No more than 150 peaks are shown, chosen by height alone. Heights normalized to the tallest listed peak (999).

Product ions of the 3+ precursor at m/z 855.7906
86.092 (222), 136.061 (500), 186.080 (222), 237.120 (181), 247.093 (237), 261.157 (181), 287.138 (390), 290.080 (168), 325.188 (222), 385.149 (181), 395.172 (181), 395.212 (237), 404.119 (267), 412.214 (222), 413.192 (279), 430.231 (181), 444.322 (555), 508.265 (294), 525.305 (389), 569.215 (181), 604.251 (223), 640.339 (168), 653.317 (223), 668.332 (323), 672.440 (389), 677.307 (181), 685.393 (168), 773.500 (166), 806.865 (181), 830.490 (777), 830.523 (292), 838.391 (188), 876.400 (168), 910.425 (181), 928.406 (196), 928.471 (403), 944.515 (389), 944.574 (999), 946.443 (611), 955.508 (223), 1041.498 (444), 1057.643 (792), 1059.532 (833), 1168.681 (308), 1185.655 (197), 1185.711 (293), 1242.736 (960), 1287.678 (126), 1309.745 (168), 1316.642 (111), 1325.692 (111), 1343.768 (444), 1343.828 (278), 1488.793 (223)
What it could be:
1. QTISLGGC(cam)EIYTGQLNGTEVALLK (0.90)
PTMs: carbamidomethylation on C8
Chemical formula: C111H185N29O38S
Theoretical neutral mass: 2564.3156 Da
Precursor error: +13.4 ppm
Bonds covered: 11 of 23
From protein: 5'-methylthioadenosine/S-adenosylhomocysteine nucleosidase (mtnN, P0AF14)
Position in protein: 24-47
Peak annotations: y4 = 444.322 | y6 = 672.440 | y7 = 773.500 | y8 = 830.490 | y10 = 1057.643 | y11 = 1185.711 | y12 = 1242.736 | y13 = 1343.768 | b4 = 430.231 | b9 = 946.443 | b10 = 1059.532 | y11-17 = 1168.681 | y14-18 = 1488.793 | b3-18 = 325.188 | b4-18 = 412.214 | b5-18 = 525.305 | b7-17 = 640.339 | b10-18 = 1041.498 | TGQ internal = 287.138

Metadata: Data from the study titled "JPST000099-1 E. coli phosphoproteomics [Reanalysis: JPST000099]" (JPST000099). Sample origin: Escherichia coli. Sample details: extract: phosphopeptide enrichment. Cleaved with trypsin. For these measurements the instrument was TripleTOF 5600.